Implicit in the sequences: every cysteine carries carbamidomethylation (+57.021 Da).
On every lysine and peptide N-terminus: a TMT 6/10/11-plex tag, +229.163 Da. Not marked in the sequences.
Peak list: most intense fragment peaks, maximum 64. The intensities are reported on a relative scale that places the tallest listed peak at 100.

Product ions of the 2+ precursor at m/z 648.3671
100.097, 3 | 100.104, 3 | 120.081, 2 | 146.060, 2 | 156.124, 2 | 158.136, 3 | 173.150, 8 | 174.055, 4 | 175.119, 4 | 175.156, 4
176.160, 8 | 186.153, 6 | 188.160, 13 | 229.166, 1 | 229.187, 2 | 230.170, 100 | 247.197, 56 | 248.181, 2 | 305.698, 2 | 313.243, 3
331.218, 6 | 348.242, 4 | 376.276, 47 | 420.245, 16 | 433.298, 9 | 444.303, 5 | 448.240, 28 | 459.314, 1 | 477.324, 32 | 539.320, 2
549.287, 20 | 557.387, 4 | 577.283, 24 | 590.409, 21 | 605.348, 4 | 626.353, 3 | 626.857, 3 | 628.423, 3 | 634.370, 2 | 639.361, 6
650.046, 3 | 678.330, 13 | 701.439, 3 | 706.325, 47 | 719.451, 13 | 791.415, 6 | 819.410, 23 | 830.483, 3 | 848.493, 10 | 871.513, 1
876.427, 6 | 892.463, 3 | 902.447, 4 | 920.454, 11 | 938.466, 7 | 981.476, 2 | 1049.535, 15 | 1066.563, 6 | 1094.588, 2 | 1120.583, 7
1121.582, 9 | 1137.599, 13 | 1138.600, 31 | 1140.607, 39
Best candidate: AM(+15.99)EQ(+0.98)LTK
Confidence: 99%
Formula: C50[13C]8H100N10[15N]2O18S; Calculated monoisotopic mass: 1294.7208 Da; Error: -0.9 ppm; Bonds covered: 5 of 6; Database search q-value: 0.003; From protein: 1-phosphatidylinositol 4,5-bisphosphate phosphodiesterase beta-3 (Plcb3, P51432); Precursor neutral mass: 1294.720 Da; Residues the ladder does not order: A1-M2
Peak identities:
m/z 376.276: y1
m/z 477.324: y2
m/z 590.409: y3
m/z 719.451: y4
m/z 848.493: y5
m/z 448.240: b2
m/z 577.283: b3
m/z 706.325: b4
m/z 819.410: b5
m/z 920.454: b6
m/z 459.314: y2-18
m/z 701.439: y4-18
m/z 830.483: y5-18
m/z 902.447: b6-18
m/z 420.245: a2
m/z 549.287: a3
m/z 678.330: a4
m/z 791.415: a5
m/z 892.463: a6
m/z 639.361: parent-18^2
m/z 230.170: whole tag

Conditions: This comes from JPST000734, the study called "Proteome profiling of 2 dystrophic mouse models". This sample is of Mus musculus origin. The sample: strain: C57BL/6 background; material: tibialis anterior muscle; health: mixed: healthy and Duchenne muscular dystrophy models; time: 16 weeks of age; multiplexed genotypes: wild type, mdx, mdx52 (3 mice each); fraction: IEF fraction 48. The digest was prepared with trypsin. Measured on Q Exactive (HCD).